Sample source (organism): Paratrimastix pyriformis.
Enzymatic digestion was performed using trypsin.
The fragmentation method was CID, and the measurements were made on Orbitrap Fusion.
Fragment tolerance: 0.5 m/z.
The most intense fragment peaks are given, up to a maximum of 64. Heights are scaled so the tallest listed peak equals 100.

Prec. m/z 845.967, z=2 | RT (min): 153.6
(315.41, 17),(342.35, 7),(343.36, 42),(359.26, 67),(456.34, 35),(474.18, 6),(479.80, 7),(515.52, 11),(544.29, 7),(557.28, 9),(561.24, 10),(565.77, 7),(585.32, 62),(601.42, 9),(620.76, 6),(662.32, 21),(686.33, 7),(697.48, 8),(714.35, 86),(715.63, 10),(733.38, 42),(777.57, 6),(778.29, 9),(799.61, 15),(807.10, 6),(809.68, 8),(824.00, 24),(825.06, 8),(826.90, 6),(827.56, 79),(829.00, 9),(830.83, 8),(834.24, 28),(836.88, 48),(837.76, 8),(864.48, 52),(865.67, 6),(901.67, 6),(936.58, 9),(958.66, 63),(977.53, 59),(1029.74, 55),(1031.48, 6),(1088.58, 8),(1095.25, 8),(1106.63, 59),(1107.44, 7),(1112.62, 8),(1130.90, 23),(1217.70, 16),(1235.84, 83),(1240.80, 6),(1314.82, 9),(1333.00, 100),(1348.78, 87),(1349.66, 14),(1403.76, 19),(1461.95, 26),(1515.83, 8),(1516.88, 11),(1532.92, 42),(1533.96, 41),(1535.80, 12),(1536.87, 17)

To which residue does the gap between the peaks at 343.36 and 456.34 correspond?
Delta = 112.98; match: leucine or isoleucine (L/I) (residue mass 113.08).

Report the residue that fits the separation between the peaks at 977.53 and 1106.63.
The spacing comes out at 129.10. That corresponds to glutamate (E), residue mass 129.04.

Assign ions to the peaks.
315.41 [a1]; 342.35 [y3-NH3]; 343.36 [b1]; 359.26 [y3]; 456.34 [b2]; 474.18 [y4]; 544.29 [y5-NH3]; 557.28 [a3]; 561.24 [y5]; 585.32 [b3]; 662.32 [y6]; 686.33 [a4]; 697.48 [b4-NH3]; 714.35 [b4]; 733.38 [y7]; 799.61 [a5]; 809.68 [b5-H2O]; 827.56 [b5]; 836.88 [precursor-H2O++]; 864.48 [y8]; 865.67 [y8 isotope]; 958.66 [b6]; 977.53 [y9]; 1029.74 [b7]; 1088.58 [y10-H2O]; 1106.63 [y10]; 1107.44 [y10 isotope]; 1112.62 [b8-H2O]; 1130.90 [b8]; 1217.70 [b9]; 1235.84 [y11]; 1314.82 [b10-H2O]; 1348.78 [y12]; 1349.66 [y12 isotope]; 1403.76 [b11]; 1516.88 [b12]

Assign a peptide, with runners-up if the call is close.
1. (tmt)-LLEEIMATSDALR - 99%

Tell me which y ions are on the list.
y3, y4, y5, y6, y7, y8, y9, y10, y11 and y12.

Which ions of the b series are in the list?
b1, b2, b3, b4, b5, b6, b7, b8, b9, b11 and b12.

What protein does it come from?
Lightoid family protein (PAPYR_633, A0ABQ8UUV2), residues 168 to 180.